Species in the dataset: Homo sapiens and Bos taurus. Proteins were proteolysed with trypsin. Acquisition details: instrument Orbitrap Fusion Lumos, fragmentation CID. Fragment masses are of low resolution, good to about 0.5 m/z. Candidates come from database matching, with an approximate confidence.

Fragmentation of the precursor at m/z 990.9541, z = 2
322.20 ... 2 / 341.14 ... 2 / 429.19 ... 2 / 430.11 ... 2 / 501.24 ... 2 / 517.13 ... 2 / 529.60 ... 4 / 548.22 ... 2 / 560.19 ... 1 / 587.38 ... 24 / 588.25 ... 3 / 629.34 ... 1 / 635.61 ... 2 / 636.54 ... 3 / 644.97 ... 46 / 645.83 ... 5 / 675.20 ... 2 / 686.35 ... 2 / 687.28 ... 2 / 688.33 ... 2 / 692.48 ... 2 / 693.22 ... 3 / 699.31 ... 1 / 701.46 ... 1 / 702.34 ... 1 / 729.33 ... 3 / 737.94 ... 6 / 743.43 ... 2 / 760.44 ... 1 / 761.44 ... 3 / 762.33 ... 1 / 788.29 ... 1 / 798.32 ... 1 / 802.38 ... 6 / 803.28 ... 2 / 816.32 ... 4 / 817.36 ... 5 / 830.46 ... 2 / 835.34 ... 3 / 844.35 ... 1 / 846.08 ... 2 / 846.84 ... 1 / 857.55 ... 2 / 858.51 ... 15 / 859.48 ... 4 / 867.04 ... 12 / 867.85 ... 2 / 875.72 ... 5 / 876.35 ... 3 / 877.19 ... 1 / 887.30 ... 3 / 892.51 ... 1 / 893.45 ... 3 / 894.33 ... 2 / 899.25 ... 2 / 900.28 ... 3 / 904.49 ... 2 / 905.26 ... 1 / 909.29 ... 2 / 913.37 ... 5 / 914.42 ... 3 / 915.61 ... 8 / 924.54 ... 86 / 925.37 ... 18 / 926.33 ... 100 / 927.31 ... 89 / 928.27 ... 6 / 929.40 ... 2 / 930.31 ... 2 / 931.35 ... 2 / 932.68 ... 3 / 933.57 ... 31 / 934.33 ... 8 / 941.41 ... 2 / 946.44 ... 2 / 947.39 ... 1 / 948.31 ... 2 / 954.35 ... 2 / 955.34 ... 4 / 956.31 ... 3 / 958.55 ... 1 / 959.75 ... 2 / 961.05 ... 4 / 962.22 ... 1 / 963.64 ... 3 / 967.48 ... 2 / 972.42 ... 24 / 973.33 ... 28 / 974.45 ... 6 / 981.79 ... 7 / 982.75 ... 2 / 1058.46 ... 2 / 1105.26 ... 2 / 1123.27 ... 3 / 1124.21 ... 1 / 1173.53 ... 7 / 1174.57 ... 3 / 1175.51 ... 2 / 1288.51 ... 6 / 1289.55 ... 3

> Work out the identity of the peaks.
587.38: b1 | 588.25: b1 13C | 644.97: b7 2+ | 693.22: y6 | 743.43: b2 | 858.51: b3 | 859.48: b3 13C | 867.04: b11 2+ | 915.61: b12-H2O 2+ | 924.54: b12 2+ | 1123.27: y10 | 1124.21: y10 13C | 1173.53: b6 | 1174.57: b6 13C | 1288.51: b7 | 1289.55: b7 13C

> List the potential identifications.
(tmt)-K(tmt)RDAEDDGEEEDD, probability 0.99